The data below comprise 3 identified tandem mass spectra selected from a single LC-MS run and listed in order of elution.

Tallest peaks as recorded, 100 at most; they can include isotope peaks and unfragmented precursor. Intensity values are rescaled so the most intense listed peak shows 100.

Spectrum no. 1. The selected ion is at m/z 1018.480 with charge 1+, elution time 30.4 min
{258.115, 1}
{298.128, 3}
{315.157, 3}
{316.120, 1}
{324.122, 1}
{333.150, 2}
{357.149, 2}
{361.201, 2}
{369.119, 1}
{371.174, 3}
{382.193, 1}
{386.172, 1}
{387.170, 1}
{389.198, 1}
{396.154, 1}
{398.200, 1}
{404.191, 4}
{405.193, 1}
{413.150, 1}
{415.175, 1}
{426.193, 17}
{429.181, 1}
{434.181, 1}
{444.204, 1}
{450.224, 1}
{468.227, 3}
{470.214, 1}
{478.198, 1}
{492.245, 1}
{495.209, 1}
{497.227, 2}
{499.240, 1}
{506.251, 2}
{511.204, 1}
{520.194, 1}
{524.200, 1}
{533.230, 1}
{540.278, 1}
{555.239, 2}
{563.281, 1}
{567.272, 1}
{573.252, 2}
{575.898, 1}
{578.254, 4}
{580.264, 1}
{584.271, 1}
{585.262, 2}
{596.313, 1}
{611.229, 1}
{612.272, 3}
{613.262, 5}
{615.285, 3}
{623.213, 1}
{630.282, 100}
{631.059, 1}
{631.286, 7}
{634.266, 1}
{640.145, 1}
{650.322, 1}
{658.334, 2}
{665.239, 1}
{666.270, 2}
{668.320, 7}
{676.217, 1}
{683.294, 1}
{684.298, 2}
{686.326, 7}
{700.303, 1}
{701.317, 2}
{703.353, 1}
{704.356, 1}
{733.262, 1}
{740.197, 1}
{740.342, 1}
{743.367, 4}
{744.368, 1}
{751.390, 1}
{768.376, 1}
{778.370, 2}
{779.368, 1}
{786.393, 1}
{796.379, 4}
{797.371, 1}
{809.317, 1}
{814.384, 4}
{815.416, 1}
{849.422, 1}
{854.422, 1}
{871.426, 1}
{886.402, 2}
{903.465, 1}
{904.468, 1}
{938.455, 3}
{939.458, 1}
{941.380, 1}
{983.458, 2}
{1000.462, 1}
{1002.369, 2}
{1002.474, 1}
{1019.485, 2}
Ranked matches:
  STSIPEAQW (0.99)
Residues whose order the peaks leave open: S1-S3
Assigned peaks: y2 333.150, a4 361.201, y3-H2O 386.172, b4 389.198, y3 404.191, y3 isotope 405.193, PEAQ internal 426.193, y4 533.230, y5-H2O 612.272, y5-NH3 613.262, b6 615.285, y5 630.282, y5 isotope 631.286, a7 658.334, b7-H2O 668.320, b7 686.326, y6 743.367, y6 isotope 744.368, a8 786.393, b8-H2O 796.379, b8-NH3 797.371, b8 814.384, prec-H2O 1000.462

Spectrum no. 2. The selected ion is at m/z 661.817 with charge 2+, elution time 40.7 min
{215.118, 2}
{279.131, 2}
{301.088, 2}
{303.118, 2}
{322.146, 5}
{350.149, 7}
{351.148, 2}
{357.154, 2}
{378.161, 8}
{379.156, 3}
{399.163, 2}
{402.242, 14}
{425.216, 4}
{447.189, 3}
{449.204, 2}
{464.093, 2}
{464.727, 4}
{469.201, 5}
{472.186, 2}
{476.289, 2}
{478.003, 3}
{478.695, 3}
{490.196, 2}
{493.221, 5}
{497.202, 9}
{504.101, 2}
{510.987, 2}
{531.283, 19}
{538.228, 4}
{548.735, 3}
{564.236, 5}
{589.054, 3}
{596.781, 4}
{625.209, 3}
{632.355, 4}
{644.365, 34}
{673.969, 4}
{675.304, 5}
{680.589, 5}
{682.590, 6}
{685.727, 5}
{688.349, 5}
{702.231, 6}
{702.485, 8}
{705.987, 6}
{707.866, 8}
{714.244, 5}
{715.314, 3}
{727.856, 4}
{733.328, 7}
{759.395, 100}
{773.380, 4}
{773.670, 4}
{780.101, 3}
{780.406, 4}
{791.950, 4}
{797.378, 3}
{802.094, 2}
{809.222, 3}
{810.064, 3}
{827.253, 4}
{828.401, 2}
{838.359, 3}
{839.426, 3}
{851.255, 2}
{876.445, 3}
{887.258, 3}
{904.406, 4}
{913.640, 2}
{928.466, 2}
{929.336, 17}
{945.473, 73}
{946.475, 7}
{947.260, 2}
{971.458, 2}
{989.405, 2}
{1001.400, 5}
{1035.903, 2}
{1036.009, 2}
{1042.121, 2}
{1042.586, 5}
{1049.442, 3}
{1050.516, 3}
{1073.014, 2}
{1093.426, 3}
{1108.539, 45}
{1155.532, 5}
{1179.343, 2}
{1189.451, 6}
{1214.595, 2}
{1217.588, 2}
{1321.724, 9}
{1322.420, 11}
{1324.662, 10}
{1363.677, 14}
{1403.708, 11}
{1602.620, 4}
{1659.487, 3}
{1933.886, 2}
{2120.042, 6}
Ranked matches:
  DVYWDIEGAVR (0.99)
Residues whose order the peaks leave open: D1-V2, G8-A9, V10-R11
Assigned peaks: YW-CO internal 322.146, YW internal 350.149, YW internal isotope 351.148, b3 378.161, y4 402.242, y8-NH3 2+ 464.727, y5 531.283, b4 564.236, y6 644.365, y7 759.395, y8-NH3 928.466, y8 945.473, y8 isotope 946.475, b9 1049.442, y9 1108.539

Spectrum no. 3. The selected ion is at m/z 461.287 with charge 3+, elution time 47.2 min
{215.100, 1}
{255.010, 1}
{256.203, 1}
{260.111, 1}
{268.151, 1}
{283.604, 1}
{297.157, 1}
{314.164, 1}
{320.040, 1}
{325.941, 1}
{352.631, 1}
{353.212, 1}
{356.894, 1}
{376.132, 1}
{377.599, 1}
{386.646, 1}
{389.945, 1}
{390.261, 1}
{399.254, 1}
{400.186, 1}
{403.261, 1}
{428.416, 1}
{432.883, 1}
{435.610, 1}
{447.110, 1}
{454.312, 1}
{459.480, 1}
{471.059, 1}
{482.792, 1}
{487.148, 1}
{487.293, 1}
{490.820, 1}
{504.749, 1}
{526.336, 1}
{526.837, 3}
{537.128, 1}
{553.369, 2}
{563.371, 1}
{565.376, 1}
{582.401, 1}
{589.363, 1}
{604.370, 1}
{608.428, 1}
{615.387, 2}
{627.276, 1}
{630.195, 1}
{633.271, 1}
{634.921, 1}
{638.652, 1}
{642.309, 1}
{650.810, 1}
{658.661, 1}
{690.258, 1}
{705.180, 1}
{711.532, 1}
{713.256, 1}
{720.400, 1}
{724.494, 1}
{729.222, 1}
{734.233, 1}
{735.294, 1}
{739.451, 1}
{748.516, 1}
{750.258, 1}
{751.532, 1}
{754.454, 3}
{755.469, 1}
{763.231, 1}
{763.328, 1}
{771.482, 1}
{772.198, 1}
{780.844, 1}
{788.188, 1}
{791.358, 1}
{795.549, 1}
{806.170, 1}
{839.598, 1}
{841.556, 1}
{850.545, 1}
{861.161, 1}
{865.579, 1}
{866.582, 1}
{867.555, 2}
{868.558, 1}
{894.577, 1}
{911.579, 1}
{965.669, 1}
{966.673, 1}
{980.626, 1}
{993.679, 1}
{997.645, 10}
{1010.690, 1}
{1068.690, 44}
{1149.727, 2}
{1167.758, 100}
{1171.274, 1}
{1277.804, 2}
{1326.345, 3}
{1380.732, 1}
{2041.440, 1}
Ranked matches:
  DVVALIRKAIQR (0.90)
Residues whose order the peaks leave open: D1-V2, A9-Q11
Assigned peaks: b2 215.100, b3 314.164, ALIR internal 454.312, y4 487.293, y8-NH3 2+ 490.820, y9-NH3 2+ 526.336, b11 2+ 604.370, y5 615.387, y6-NH3 754.454, y6-NH3 isotope 755.469, y6 771.482, y8-NH3 980.626, y8 997.645, y9 1068.690, y10 1167.758

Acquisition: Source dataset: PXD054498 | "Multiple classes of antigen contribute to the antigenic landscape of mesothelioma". The analysed material came from Homo sapiens. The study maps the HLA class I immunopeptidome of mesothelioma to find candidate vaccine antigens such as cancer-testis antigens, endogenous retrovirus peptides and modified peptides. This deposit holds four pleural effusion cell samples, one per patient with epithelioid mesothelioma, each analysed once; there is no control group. Sample details: material: pleural effusion cells; clinical group: epithelioid malignant pleural mesothelioma; extract: HLA class I peptides (W6/32 immunoprecipitation). The peptides were measured without protease digestion. Data acquired on Bruker Daltonics timsTOF series.